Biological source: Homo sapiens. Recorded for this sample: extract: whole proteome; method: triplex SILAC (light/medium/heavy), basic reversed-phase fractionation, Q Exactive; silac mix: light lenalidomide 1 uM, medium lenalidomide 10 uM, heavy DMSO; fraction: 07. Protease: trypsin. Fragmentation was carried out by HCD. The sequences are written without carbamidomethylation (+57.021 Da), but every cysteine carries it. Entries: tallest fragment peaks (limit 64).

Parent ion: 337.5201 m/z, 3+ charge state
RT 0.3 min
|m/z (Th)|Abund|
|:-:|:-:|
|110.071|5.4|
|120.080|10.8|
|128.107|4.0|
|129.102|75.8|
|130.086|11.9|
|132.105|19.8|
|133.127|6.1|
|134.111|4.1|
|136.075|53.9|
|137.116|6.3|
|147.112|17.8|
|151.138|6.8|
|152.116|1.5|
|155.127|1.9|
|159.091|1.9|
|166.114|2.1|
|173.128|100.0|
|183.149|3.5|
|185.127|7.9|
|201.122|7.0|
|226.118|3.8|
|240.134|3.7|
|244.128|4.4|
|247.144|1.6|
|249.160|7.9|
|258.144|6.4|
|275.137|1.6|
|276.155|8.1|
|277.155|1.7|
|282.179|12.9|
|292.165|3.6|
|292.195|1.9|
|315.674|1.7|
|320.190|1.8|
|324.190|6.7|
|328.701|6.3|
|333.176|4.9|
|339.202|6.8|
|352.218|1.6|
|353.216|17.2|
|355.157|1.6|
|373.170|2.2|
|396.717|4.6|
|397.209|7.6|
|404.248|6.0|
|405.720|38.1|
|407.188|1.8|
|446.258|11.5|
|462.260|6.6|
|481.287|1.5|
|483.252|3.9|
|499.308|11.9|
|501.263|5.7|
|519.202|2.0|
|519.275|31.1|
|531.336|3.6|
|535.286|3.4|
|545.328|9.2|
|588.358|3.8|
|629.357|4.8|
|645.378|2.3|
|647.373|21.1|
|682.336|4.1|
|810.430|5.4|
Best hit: SLYKDKEK
Estimated confidence: 99%
Other contenders: nothing close
Modified residues: none; Formula: C45H75N11O15; Monoisotopic mass: 1009.5444 Da; Backbone bonds with an ion: 7 of 7; Organism: Homo sapiens; Neutral mass: 1009.538 Da
Assignments:
m/z 129.102: y1-H2O
m/z 130.086: y1-NH3
m/z 136.075: immonium Y
m/z 147.112: y1
m/z 173.128: a2
m/z 201.122: b2
m/z 244.128: internal KD
m/z 249.160: internal LY-CO
m/z 258.144: y2-H2O
m/z 276.155: y2
m/z 277.155: internal LY
m/z 292.165: internal YK
m/z 315.674: y5-NH3(2+)
m/z 324.190: y5(2+)
m/z 355.157: internal DKE-H2O
m/z 373.170: internal DKE
m/z 396.717: y6-H2O(2+)
m/z 397.209: y6-NH3(2+)
m/z 404.248: y3
m/z 405.720: y6(2+)
m/z 407.188: internal YKD
m/z 462.260: y7(2+)
m/z 501.263: y4-H2O
m/z 519.275: y4
m/z 535.286: internal YKDK
m/z 629.357: y5-H2O
m/z 647.373: y5
m/z 810.430: y6